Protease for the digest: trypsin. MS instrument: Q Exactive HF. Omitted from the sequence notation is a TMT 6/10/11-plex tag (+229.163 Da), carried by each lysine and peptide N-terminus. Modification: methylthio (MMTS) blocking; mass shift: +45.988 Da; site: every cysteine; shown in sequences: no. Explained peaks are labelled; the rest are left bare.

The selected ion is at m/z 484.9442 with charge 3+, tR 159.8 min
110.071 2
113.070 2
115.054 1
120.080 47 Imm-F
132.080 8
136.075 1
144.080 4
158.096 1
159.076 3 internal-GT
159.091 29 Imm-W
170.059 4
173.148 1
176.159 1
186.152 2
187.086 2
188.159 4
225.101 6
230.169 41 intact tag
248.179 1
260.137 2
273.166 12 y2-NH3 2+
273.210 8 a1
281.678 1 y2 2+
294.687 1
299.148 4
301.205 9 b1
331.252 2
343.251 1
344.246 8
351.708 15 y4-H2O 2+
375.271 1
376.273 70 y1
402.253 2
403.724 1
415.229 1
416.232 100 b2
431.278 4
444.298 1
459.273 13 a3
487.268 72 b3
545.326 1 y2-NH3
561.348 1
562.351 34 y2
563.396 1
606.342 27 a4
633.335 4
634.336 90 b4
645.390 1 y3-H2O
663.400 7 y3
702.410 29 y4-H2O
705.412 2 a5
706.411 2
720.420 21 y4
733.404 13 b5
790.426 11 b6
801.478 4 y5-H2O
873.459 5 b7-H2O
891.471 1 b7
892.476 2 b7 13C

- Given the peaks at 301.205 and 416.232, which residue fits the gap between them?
  The gap is 115.027, which matches aspartate (D), residue mass 115.027.

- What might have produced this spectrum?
  ADAFVGTWK (high)

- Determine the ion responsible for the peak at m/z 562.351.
  Assignment for m/z 562.351: y2, i.e. the last 2 residues (WK), charge 1+.